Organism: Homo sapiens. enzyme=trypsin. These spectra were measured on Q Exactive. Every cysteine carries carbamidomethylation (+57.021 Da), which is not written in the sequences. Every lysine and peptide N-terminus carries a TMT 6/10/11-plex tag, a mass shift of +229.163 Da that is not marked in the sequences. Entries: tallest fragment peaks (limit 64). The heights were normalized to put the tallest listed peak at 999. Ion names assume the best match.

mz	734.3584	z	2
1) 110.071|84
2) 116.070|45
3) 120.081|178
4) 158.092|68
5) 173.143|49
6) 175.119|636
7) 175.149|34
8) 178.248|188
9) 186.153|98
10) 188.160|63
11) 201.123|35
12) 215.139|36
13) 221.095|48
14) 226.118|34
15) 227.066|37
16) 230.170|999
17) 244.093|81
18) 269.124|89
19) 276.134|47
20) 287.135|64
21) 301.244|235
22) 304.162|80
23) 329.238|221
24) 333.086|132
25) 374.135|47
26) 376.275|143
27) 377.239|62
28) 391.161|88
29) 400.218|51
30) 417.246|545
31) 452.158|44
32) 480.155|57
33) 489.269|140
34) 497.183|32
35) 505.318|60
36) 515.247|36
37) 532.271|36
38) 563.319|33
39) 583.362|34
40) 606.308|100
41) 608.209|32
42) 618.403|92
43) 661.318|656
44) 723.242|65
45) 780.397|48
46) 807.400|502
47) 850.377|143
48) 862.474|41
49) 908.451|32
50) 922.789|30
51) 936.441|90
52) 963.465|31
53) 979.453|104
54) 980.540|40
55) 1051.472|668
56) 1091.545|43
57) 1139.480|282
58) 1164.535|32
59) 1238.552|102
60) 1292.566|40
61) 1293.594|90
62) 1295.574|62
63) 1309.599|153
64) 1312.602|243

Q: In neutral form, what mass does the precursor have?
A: The m/z less the proton mass (1.00728), all multiplied by 2, is 1466.702 Da.

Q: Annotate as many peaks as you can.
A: 120.08 imm. F, 158.09 y1-NH3, 175.12 y1, 230.17 whole tag, 244.09 internal QD, 276.13 internal FQ, 287.14 y2-NH3, 301.24 a1, 304.16 y2, 329.24 b1, 333.09 internal CGD, 391.16 internal DFQ, 400.22 y3-NH3, 417.25 y3, 480.16 internal CGDF, 489.27 b2, 515.25 y4-NH3, 532.27 y4, 661.32 b4, 807.40 y6, 908.45 a6, 936.44 b6, 979.45 y8, 1051.47 b7, 1139.48 y9, 1293.59 b9

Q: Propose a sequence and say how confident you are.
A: {"VCGDFQDIER": 0.99}

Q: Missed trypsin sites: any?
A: No site was missed.

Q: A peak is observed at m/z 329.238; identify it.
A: m/z 329.238 = b1; the first residue (V), charge 1+.